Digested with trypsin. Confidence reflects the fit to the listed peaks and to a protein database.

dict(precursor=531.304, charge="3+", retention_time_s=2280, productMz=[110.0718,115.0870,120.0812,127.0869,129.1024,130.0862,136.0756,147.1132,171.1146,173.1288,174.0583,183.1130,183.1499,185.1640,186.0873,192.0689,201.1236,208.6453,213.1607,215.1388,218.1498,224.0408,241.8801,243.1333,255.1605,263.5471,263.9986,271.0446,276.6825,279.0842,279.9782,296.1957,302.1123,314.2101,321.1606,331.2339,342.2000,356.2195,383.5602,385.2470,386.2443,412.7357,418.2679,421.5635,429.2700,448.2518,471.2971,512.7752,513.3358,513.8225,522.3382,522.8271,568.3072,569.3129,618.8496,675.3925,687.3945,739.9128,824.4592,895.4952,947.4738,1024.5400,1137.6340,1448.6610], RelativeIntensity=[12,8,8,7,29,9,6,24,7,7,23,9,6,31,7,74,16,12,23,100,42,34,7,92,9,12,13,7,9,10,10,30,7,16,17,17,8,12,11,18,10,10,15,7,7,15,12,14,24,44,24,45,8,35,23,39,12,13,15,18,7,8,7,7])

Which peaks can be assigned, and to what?
147.1132	y1+
321.1606	y2+
687.3945	y5+
824.4592	y6+
412.7357	y6++
895.4952	y7+
448.2518	y7++
1024.5400	y8+
512.7752	y8++
1137.6340	y9+
569.3129	y9++
618.8496	y10++
675.3925	y11++
739.9128	y12++
243.1333	b2+
356.2195	b3+
129.1024	y1-H2O+
130.0862	y1-NH3+
215.1388	a2+
110.0718	imm(H)

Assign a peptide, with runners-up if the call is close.
1. LELVLEAHRPIC(+71.04)K 0.99